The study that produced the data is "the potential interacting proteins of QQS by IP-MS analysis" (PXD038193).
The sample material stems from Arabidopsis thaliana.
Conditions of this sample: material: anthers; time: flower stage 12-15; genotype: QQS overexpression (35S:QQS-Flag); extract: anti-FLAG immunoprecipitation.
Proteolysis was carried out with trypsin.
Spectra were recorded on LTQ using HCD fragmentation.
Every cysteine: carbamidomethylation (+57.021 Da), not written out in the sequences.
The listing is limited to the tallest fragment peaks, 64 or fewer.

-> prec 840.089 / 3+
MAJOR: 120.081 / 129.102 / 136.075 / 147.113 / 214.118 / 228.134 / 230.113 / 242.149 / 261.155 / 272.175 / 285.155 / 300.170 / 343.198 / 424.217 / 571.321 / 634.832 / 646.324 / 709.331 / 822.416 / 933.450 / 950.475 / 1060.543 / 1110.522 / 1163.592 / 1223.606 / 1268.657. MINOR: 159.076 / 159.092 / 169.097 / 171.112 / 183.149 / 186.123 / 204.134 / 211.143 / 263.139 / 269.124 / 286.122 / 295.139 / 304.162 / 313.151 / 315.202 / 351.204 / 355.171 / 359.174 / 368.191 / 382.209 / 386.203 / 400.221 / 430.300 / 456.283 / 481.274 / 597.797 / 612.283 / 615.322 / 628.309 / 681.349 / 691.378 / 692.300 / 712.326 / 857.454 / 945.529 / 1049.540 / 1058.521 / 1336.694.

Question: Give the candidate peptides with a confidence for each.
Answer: {"VNATLMNIADNPTNVQLPGMYNK": 0.99}

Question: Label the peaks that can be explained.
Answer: 147.113 y1; 261.155 y2; 424.217 y3; 612.283 y5; 709.331 y6; 355.171 y6++; 822.416 y7; 950.475 y8; 1049.540 y9; 1163.592 y10; 681.349 y12++; 214.118 b2; 285.155 b3; 386.203 b4; 857.454 b8; 129.102 y1-H2O; 692.300 y6-NH3; 933.450 y8-NH3; 1058.521 y19-NH3++; 368.191 b4-H2O; 481.274 b5-H2O; 186.123 a2; 286.122 PGM internal; 295.139 NPT-H2O internal; 313.151 NPT internal; 359.174 LMN internal; 400.221 NATL internal; 136.075 imm Y

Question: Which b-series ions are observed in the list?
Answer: b2, b3, b4 and b8.

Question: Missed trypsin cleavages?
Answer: No.